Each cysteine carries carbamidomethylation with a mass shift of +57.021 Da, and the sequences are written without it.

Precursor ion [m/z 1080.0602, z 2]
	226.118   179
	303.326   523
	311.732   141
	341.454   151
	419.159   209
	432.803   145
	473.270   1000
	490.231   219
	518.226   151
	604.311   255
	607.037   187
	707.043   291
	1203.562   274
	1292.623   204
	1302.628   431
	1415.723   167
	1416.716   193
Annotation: 473.270 is y4 | 604.311 is y5 | 1203.562 is y11 | 1302.628 is y12 | 1415.723 is y13 | 419.159 is b4 | 518.226 is b5 | 490.231 is a5 | 226.118 is PQ internal | 1416.716 is y13 M+1
Putative peptide: M(ox)VDGVLLLVDAQEGVMPQTK
Confidence: 90%
Not ruled out: nothing close
Calculated monoisotopic mass: 2158.1014 Da
Intensity explained: 65%
Source protein: Large ribosomal subunit assembly factor BipA (typA, B9L646)
Location: 90-109
Residues the ladder does not order: M1-G4, D10-V15, P17-K20

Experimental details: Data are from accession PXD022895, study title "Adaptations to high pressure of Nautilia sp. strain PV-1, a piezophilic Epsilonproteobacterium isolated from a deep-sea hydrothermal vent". Organism: Nautilia sp. PV-1. Protein digestion was performed with trypsin. What were the spectra measured on? Q Exactive HF.